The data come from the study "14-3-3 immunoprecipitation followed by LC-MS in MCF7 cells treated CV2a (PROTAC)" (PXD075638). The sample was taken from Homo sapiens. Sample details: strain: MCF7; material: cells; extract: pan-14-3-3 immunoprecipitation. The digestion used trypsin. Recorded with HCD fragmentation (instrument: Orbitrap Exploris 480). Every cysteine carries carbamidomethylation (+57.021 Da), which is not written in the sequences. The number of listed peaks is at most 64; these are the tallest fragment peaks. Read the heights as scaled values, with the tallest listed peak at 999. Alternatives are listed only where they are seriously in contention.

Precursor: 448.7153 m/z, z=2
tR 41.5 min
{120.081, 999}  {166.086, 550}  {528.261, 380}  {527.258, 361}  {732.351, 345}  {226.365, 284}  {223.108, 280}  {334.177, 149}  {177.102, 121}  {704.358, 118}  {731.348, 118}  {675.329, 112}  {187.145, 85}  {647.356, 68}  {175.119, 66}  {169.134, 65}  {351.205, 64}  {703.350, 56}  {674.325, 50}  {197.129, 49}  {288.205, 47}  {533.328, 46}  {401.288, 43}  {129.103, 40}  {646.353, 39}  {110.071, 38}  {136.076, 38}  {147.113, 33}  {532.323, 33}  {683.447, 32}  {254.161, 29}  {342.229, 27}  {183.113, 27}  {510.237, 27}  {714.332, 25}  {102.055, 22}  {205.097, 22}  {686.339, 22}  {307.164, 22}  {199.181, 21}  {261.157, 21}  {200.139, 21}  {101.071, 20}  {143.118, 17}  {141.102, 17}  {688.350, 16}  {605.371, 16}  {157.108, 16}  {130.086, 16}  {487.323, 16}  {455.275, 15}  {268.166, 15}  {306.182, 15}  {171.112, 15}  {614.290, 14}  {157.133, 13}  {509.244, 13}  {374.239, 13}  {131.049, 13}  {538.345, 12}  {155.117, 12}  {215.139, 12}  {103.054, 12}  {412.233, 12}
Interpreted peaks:
y(1) +F: 166.086
y(2) +G: 223.108
b(2) +RP: 254.161
b(4) +TG: 412.233
b(5) +D: 527.258
b(6) +F: 674.325
b(7) +G: 731.348
y(2)-H2O: 205.097
b(5)-H2O: 509.244
b(5)-NH3: 510.237
a(7): 703.350
imm. F: 120.081
Top hit: RPTGDFGF, probability 98%
Modifications: none
Elemental formula: C41H57N11O12
Calculated monoisotopic mass: 895.4188 Da
Error: -3.1 ppm
Share of listed intensity explained: 47%
Bond coverage: 5 of 7
Species: Homo sapiens
Termini: one end was not made by the enzyme
Order not fixed by the main ion series: R1-P2, T3-G4